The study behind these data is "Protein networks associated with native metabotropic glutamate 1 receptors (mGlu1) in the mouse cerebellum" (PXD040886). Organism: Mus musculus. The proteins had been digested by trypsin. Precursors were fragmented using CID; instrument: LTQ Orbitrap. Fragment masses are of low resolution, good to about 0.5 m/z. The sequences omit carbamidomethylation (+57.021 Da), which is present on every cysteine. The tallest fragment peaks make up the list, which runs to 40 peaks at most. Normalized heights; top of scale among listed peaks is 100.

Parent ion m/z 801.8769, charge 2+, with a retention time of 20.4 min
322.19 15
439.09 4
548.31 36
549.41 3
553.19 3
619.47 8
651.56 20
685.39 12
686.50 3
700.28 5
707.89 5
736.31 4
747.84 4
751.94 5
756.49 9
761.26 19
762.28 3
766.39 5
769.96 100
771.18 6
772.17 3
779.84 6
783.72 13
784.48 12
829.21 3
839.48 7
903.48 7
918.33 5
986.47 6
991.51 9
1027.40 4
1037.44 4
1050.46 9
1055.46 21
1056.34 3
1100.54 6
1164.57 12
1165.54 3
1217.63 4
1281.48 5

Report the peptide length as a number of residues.
Peptide length = 13 residues.

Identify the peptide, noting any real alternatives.
TSIHNFM[Oxidation]AHPEFR
Estimated probability: 0.99

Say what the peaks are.
322.19 -> y2+; 439.09 -> b4+; 548.31 -> y4+; 549.41 -> y4+ 13C; 553.19 -> b5+; 651.56 -> y10++; 685.39 -> y5+; 686.50 -> y5+ 13C; 700.28 -> b6+; 707.89 -> y11++; 756.49 -> y6+; 903.48 -> y7+; 918.33 -> b8+; 1027.40 -> a9+; 1037.44 -> b9-H2O+; 1050.46 -> y8+; 1055.46 -> b9+; 1056.34 -> b9+ 13C; 1164.57 -> y9+; 1165.54 -> y9+ 13C; 1281.48 -> b11+

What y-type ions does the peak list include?
y2, y4, y5, y6, y7, y8, y9, y10 and y11.

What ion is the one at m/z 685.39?
The peak at m/z 685.39 comes from y5+, that is, the last 5 residues (HPEFR), charge 1+.